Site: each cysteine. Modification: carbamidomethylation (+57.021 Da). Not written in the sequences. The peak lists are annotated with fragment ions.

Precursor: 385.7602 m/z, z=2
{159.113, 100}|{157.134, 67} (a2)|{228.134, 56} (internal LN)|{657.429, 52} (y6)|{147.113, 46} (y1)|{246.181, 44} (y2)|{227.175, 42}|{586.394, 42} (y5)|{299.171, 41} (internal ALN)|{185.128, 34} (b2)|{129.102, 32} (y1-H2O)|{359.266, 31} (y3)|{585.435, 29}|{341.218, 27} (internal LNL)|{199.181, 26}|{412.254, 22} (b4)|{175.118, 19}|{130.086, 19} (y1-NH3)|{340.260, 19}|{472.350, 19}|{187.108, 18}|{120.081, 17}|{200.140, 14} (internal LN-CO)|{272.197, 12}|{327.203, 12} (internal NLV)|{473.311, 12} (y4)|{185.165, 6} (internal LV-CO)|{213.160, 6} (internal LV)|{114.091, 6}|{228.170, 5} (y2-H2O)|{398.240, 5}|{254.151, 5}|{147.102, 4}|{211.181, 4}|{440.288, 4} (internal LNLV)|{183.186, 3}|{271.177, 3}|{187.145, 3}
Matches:
* LALNLVK | near certain, 99%
Modifications: none | Theoretical neutral mass: 769.5062 Da | Explained intensity: 63% | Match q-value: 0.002 | Taxon: Solanum lycopersicum | Precursor neutral mass: 769.506 Da | Residues the ladder does not order: none

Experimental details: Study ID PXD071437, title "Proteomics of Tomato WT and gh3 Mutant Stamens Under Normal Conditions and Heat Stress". The sample is from Solanum lycopersicum. Experimental condition: strain: Micro-Tom; material: stamens from 10 mm floral buds. Digestion protease: trypsin. Tandem mass spectra were obtained on Q Exactive.